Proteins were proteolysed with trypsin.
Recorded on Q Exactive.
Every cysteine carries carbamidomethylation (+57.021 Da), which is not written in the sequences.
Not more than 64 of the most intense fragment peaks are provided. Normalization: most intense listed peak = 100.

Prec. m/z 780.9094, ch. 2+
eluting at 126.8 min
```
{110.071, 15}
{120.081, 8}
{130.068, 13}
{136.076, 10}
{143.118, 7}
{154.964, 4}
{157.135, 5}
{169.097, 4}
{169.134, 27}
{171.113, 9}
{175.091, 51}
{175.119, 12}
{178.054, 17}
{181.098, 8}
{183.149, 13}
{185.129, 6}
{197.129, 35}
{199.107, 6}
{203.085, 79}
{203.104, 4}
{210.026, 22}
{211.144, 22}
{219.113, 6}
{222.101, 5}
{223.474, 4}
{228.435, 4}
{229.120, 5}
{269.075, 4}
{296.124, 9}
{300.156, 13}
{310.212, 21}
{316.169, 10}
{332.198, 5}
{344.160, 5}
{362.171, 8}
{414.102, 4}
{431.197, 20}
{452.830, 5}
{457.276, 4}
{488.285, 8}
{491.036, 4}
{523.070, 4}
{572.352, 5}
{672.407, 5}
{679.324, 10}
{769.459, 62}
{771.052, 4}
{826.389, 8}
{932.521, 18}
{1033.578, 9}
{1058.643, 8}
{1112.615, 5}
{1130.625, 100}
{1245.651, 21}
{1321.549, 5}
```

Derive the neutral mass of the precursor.
Neutral mass = 2 × (m/z − 1.00728) = 1559.804 Da.

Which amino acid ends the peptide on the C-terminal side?
Arginine, R.

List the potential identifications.
* MALDPTYPAILAER (high, 99%)

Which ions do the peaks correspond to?
175.119 [y1] | 488.285 [y4] | 672.407 [y6] | 769.459 [y7] | 932.521 [y8] | 1033.578 [y9] | 1130.625 [y10] | 1245.651 [y11] | 203.085 [b2] | 316.169 [b3] | 431.197 [b4] | 1112.615 [y10-H2O] | 175.091 [a2] | 157.135 [int. AL-CO] | 169.097 [int. PA] | 171.113 [int. PT-CO] | 181.098 [int. PT-H2O] | 185.129 [int. AL] | 199.107 [int. PT] | 229.120 [int. LD] | 300.156 [int. ALD] | 344.160 [int. PTY-H2O] | 362.171 [int. PTY] | 136.076 [Imm-Y]

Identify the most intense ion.
What appears at m/z 1130.625 is y10, namely the last 10 residues (PTYPAILAER), charge 1+.